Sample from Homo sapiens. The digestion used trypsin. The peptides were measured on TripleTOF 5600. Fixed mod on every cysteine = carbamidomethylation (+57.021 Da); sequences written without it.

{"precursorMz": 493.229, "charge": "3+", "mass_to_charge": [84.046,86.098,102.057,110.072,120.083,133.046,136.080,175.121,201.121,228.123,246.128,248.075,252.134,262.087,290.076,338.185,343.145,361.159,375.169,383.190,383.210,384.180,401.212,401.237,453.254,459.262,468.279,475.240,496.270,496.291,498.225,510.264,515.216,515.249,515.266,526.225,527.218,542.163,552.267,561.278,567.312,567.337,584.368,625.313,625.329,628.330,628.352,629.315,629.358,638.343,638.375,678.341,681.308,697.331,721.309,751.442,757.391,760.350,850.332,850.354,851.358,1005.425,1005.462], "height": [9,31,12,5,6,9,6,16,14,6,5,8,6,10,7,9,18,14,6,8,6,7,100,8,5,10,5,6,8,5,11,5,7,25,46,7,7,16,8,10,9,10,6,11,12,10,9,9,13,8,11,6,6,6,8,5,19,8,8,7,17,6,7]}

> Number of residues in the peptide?
A total of 12 residues.

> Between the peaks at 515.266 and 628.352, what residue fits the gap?
A residue mass of 113.084, that of leucine or isoleucine (L/I), matches the observed gap of 113.086.

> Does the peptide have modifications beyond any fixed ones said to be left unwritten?
No, nothing to report.

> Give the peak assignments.
175.121,y1
401.212,y3
515.266,y4
628.352,y5
757.391,y6
361.159,b3
561.278,b5
721.309,b6
850.354,b7
383.210,y3-18
681.308,y11-17^2
343.145,b3-18
248.075,internal SC
262.087,internal TC
84.046,imm(E-18)
86.098,imm(L/I)
102.057,imm(E)
133.046,imm(C(cam))

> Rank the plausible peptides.
VTCLSCELNPER - confident, 99%

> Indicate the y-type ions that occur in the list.
y1, y3, y4, y5 and y6.

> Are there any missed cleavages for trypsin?
The peptide contains none.

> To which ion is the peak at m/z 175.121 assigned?
The ion at m/z 175.121 is y1, corresponding to the last residue (R), charge 1+.

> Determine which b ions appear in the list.
b3, b5, b6 and b7.